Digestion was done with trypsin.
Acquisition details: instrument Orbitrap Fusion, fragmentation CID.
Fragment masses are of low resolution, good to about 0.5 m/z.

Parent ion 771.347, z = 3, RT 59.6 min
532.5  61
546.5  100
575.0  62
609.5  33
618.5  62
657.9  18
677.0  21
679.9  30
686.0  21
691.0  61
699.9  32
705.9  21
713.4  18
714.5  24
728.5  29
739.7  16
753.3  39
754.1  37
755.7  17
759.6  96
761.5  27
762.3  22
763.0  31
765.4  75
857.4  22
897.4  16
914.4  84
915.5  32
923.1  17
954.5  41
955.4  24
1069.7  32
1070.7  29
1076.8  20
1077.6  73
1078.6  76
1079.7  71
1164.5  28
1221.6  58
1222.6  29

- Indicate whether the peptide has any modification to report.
  Yes. To report: a TMTpro tag on the N-terminus.

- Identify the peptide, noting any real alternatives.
  #1 (tmtpro)-YGSGGGGGGHGSYGSGSSSGGYR, probability 0.99

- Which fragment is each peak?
  y7 713.4, y9 857.4, y10 914.4, y11 1077.6, y12 1164.5, y13 1221.6, y14^2 679.9, y22^2 923.1, b8 897.4, b9 954.5, b10^2 546.5, b11^2 575.0, b12^2 618.5, b13^2 699.9, b22^2 1069.7, b13-H2O^2 691.0, y10 isotope 915.5, b9 isotope 955.4, y13 isotope 1222.6

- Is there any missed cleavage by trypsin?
  No missed sites.